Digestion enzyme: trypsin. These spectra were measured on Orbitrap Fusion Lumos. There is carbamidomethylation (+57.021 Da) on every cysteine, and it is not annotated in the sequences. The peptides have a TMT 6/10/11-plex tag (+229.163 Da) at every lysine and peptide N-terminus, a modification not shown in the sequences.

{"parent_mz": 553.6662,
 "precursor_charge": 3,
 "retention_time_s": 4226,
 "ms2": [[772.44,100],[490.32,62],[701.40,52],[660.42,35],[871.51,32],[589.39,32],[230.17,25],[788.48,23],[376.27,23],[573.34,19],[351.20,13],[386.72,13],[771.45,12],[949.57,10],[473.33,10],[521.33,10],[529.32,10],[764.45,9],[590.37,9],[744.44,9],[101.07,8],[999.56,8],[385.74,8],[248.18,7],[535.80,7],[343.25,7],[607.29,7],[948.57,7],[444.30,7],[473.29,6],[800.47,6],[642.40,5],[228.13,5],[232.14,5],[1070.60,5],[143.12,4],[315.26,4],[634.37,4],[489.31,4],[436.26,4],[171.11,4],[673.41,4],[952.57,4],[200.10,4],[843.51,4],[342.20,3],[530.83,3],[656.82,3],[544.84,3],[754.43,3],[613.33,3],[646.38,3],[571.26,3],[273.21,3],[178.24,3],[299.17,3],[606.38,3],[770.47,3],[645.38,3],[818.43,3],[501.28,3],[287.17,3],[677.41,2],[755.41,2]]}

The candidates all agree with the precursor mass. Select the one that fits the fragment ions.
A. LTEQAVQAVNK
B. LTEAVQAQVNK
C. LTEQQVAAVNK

Candidate A: LTEQAVQAVNK. How many b and y ions match? 13 for A, 9 for B and 10 for C.

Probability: 99%
Ions assigned:
772.44 b5
490.32 y2
701.40 b4
660.42 y4
871.51 b6
589.39 y3
230.17 whole tag
788.48 y5
376.27 y1
573.34 b3
771.45 y5-NH3
744.44 a5
101.07 Q immonium
999.56 b7
343.25 b1
444.30 b2
473.29 y2-NH3
228.13 internal VQ
1070.60 b8
143.12 internal AV-CO
315.26 a1
171.11 internal AV
673.41 a4
200.10 internal QA
843.51 a6
754.43 b5-H2O
299.17 internal QAV
755.41 b5-NH3